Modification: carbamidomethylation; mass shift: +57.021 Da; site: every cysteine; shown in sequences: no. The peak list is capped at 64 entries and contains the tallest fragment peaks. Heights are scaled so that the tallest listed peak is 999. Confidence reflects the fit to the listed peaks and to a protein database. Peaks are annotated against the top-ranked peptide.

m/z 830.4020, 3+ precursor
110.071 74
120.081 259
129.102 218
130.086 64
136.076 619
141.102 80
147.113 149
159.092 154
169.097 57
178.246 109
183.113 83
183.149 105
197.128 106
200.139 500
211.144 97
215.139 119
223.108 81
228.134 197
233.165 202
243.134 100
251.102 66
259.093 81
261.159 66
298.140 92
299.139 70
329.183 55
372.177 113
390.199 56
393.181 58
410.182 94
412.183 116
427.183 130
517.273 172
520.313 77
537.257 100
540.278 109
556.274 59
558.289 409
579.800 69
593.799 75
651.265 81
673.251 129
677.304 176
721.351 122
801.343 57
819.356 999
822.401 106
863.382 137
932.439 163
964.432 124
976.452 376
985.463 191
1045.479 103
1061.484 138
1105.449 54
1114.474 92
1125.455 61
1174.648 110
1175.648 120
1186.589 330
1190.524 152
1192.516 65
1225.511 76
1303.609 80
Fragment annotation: {"147.113": "y1 +K", "393.181": "y3 +MD", "651.265": "y5 +EE", "819.356": "y7 +PA", "410.182": "y7^2", "932.439": "y8 +I", "1061.484": "y9 +E", "1190.524": "y10 +E", "1303.609": "y11 +I", "251.102": "b2 +YS", "976.452": "b9", "537.257": "b10^2 +P", "1186.589": "b11 +I", "593.799": "b11^2", "129.102": "y1-H2O", "130.086": "y1-NH3", "801.343": "y7-H2O", "223.108": "a2", "141.102": "int(AP-CO)", "169.097": "int(AP)", "183.149": "int(PI-CO)", "211.144": "int(PI)", "215.139": "int(IE-CO)", "243.134": "int(IE)", "259.093": "int(EE)", "298.140": "int(PAE)", "372.177": "int(IEE)", "412.183": "int(PEGGA)", "427.183": "int(PAEE)", "673.251": "int(PAEEMD)", "136.076": "imm(Y)", "159.092": "imm(W)"}
Likeliest peptide: YSWKPEGGAPIIEEIPAEEMDK
Probability correct: 0.99
Mods: none
Chemical formula: C112H169N25O37S
Theoretical neutral mass: 2488.1832 Da
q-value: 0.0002
Neutral mass: 2488.184 Da
Residues whose order the peaks leave open: Y1-S2, W3-A9, P16-A17, M20-D21

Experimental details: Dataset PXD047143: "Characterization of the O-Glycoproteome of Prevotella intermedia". The sample was obtained from Prevotella intermedia ATCC 25611 = DSM 20706. Experimental condition: strain: ATCC 25611. The digesting enzyme was trypsin. Source instrument: Orbitrap Fusion Lumos.